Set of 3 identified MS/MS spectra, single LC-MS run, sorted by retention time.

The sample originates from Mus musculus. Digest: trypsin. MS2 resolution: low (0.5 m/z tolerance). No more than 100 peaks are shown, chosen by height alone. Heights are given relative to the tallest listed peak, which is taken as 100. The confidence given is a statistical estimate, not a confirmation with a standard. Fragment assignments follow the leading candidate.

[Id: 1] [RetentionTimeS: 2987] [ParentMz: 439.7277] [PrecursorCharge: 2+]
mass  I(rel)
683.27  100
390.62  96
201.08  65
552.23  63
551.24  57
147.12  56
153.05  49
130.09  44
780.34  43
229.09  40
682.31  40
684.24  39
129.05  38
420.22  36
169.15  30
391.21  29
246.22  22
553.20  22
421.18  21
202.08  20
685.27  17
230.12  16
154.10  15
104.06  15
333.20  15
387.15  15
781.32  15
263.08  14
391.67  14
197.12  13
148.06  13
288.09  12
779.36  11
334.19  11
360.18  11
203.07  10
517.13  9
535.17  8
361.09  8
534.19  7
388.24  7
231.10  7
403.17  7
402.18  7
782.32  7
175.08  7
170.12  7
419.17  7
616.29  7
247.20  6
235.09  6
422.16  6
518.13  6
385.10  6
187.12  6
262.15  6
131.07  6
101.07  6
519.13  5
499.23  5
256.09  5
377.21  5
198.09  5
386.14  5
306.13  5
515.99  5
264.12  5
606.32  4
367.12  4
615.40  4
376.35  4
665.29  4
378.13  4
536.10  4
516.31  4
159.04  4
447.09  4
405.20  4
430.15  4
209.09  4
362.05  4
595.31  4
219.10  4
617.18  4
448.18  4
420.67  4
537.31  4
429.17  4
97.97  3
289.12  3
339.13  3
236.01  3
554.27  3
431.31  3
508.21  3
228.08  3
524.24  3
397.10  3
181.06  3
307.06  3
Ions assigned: y1+ +K (147.12); y2+ +V (246.22); y3+ +S (333.20); y4+ +S (420.22); y5+ +M (551.24); y6+ +M (682.31); y7+ +P (779.36); b2+ +VP (197.12); y1-H2O+ (129.05); y1-NH3+ (130.09); y2-NH3+ (229.09); y4-H2O+ (402.18); y4-NH3+ (403.17); y6-NH3+ (665.29); a2+ (169.15); imm(M) (104.06)
Proposed sequence: VPMMSSVK - 0.99
PTMs: none | Protein match: Plasma protease C1 inhibitor (Serping1, P97290) | Observed mass: 877.441 Da

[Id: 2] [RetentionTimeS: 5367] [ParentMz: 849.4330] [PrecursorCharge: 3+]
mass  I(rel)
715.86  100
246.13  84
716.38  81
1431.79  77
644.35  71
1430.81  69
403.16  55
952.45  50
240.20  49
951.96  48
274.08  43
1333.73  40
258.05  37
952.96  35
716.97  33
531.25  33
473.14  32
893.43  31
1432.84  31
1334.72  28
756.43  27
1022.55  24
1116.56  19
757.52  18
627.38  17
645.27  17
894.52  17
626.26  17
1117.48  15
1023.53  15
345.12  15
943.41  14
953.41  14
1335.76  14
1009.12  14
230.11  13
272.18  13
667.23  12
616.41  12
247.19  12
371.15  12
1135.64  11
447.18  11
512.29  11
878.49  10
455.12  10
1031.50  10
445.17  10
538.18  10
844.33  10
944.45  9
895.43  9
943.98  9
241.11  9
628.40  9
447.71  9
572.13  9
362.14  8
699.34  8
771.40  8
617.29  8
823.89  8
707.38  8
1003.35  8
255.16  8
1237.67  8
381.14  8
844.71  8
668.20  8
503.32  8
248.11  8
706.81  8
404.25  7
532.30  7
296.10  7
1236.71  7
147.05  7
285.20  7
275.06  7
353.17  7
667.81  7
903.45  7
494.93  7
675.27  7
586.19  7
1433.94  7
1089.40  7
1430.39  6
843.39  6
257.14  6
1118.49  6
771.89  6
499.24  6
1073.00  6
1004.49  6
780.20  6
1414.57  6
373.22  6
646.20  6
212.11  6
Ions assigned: y2+ +PR (272.18); y4+ +NL (499.24); y6+ +SI (699.34); y7+ +G (756.43); y8+ +H (893.43); y8++ (447.18); y9+ +E (1022.55); y10+ +I (1135.64); y11+ +T (1236.71); y12+ +P (1333.73); y13+ +P (1430.81); y13++ (715.86); y14++ +Q (780.20); y15++ +S (823.89); y16++ +C(cam) (903.45); y17++ +P (952.45); b2+ +C(cam)I (274.08); b3+ +E (403.16); b4+ +K (531.25); b5+ +I (644.35); b6++ +P (371.15); b8++ +C(cam)S (494.93); b9+ +Q (1116.56); y2-NH3+ (255.16); b5-H2O+ (626.26); b5-NH3+ (627.38); a2+ (246.13); b3+ 13C (404.25); b4+ 13C (532.30); b5-NH3+ 13C (628.40); b5+ 13C (645.27); y8+ 13C (894.52); y9+ 13C (1023.53); b9+ 13C (1117.48); y12+ 13C (1334.72); y13+ 13C (1431.79)
Proposed sequence: C(cam)IEKIPC(cam)SQPPTIEHGSINLPR - 0.99
PTMs: carbamidomethylation on C1 and carbamidomethylation on C7 | Protein match: Complement factor H (Cfh, P06909) | Observed mass: 2545.277 Da

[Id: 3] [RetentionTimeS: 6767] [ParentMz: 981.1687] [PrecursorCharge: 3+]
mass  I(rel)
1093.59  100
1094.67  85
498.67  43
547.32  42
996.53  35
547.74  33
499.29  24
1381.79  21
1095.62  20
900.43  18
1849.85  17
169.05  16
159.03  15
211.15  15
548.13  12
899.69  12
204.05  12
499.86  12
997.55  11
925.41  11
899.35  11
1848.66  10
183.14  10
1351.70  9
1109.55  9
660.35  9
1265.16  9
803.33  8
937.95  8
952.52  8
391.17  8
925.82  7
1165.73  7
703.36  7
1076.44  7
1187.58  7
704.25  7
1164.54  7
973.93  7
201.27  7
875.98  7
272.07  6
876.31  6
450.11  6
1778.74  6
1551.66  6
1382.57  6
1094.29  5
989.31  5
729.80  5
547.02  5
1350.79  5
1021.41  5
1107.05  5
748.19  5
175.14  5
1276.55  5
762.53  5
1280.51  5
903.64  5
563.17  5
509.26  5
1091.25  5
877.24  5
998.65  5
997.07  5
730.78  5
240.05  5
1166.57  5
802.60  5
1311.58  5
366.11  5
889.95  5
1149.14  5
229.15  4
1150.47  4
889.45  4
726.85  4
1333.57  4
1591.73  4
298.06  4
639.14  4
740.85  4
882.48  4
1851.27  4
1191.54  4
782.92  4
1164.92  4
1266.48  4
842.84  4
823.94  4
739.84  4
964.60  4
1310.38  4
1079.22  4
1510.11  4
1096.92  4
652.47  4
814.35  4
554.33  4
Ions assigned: y1+ +R (175.14); y7+ (703.36); y8+ +V (802.60); y9+ +P (899.69); y10+ +P (996.53); y10++ (498.67); y11+ +P (1093.59); y11++ (547.32); y12+ +A (1164.54); y13+ +W (1350.79); b8+ (1021.41); b12+ (1381.79); b13++ +P (739.84); b14+ +L (1591.73); b16+ +WA (1848.66); b16++ (925.41); y9-NH3+ (882.48); b10-H2O+ (1191.54); a2+ (229.15); imm(W) (159.03)
Proposed sequence: KKDFC(cam)NDLSTTAPLWAPPPVTAPGTTR - 0.99
PTMs: carbamidomethylation on C5 | Protein match: CD177 antigen (Cd177, Q8R2S8) | Observed mass: 2940.484 Da